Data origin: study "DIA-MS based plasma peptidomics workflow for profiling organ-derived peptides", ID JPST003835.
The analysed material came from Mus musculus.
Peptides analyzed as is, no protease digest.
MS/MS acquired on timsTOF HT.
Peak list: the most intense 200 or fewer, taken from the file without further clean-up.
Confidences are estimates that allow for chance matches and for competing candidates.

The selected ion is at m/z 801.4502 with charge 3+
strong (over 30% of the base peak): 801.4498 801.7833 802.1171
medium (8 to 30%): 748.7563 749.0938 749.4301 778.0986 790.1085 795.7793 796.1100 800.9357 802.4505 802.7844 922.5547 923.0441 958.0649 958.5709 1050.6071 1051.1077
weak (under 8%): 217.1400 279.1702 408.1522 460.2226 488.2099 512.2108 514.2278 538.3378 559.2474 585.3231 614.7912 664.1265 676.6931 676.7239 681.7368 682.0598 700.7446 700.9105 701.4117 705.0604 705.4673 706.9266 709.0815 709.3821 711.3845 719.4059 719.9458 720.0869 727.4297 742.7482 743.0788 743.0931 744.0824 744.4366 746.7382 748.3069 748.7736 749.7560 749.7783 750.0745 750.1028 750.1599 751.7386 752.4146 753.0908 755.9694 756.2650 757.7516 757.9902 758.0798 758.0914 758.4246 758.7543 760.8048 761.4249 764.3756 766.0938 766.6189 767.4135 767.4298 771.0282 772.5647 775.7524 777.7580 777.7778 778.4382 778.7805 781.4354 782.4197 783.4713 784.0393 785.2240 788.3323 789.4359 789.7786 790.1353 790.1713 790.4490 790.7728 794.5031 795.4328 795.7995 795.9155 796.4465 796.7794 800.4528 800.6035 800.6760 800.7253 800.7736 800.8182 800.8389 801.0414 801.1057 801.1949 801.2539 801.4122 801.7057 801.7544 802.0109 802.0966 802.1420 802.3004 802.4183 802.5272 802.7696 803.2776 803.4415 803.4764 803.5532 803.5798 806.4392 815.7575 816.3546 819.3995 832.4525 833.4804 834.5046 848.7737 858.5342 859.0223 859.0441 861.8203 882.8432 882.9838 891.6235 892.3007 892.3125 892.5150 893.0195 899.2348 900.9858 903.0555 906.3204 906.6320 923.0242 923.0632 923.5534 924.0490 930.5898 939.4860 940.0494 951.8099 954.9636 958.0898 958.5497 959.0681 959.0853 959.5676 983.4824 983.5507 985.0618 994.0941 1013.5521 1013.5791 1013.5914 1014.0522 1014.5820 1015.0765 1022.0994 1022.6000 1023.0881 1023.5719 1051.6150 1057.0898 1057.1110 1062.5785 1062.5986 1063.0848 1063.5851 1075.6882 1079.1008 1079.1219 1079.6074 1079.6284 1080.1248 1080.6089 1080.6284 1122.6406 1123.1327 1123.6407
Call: ASSGGQAEQLDALVKKDKVVVFL [90%]
PTMs: none
Molecular formula: C107H180N28O34
Precursor mass error: +3.0 ppm
Source protein: Glutaredoxin-related protein 5, mitochondrial (Glrx5, Q80Y14)
Protein positions: 32-54
Species: Mus musculus
Residues whose order the peaks leave open: A1-S2, E8-Q9, L10-V14, K15-V21, F22-L23
Fragment matches:
  279.17 y2
  1075.69 y9
  922.55 y16^2
  958.06 y17^2
  1022.10 y18^2
  1050.61 y19^2
  1079.12 y20^2
  1122.64 y21^2
  748.76 y21^3
  488.21 b6
  559.25 b7
  816.35 b9
  1062.58 b21^2
  1013.58 y18-NH3^2
  795.43 prec-H2O^3
  795.78 prec-NH3^3
  801.45 prec^3
  749.09 y21^3 M+1
  749.43 y21^3 M+2
  796.11 prec-NH3^3 M+1
  796.45 prec-NH3^3 M+2
  796.78 prec-NH3^3 M+3
  801.78 prec^3 M+1
  802.12 prec^3 M+2
  923.06 y16^2 M+1
  958.57 y17^2 M+1
  959.07 y17^2 M+2
  959.57 y17^2 M+3
  1022.60 y18^2 M+1
  1051.11 y19^2 M+1
  1051.62 y19^2 M+2
  1063.08 b21^2 M+1
  1063.59 b21^2 M+2
  1123.13 y21^2 M+1
  1123.64 y21^2 M+2